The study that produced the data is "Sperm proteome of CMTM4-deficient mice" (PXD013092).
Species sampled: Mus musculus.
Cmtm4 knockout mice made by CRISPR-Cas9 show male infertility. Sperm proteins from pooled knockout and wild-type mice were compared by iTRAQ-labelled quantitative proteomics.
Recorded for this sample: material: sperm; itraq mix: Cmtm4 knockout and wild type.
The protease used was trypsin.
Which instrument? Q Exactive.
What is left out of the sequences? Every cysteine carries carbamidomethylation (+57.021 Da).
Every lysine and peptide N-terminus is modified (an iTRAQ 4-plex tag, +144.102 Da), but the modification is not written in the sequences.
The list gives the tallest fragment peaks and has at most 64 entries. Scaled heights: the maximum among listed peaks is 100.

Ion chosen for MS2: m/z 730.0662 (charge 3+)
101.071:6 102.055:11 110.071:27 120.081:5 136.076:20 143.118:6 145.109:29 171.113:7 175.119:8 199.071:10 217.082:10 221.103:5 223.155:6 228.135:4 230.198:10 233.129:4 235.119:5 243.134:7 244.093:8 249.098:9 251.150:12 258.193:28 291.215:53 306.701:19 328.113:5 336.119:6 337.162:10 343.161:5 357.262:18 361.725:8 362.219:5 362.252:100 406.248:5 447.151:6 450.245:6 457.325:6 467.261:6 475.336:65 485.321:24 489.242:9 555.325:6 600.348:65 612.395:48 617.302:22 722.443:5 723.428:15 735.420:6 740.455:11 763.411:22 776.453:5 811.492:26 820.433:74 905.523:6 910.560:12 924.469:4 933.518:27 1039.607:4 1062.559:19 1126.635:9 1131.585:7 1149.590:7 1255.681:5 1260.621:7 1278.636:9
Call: LVQDYGLESEVAQHLAK (confidence 99%)
PTMs: only the fixed ones
Theoretical neutral mass: 2187.1779 Da
Precursor mass error: -0.5 ppm
Explained intensity: 89%
Bond coverage: 16 of 16
Protein: Glycerol-3-phosphate dehydrogenase, mitochondrial (Gpd2, Q64521)
Protein's organism: Mus musculus
Observed mass: 2187.177 Da
Order taken from the database: none
Peak identities: 101.071 (Imm-Q), 102.055 (Imm-E), 110.071 (Imm-H), 136.076 (Imm-Y), 143.118 (int. GL-CO), 145.109 (cleaved tag), 171.113 (int. GL), 199.071 (int. ES-H2O), 217.082 (int. ES), 223.155 (int. HL-CO), 228.135 (int. VQ), 230.198 (a1), 243.134 (int. LE), 244.093 (int. QD), 251.150 (int. HL), 258.193 (b1), 291.215 (y1), 306.701 (y4++), 336.119 (int. DYG), 337.162 (int. AQH), 343.161 (int. VQD), 357.262 (b2), 362.219 (y5-NH3++), 362.252 (y2), 406.248 (y6++), 450.245 (int. AQHL), 457.325 (a3), 475.336 (y3), 485.321 (b3), 600.348 (b4), 612.395 (y4), 723.428 (y5-NH3), 735.420 (a5), 740.455 (y5), 763.411 (b5), 811.492 (y6), 820.433 (b6), 905.523 (a7), 910.560 (y7), 933.518 (b7), 1039.607 (y8), 1062.559 (b8), 1126.635 (y9), 1131.585 (b9-H2O), 1149.590 (b9), 1255.681 (y10), 1260.621 (b10-H2O), 1278.636 (b10)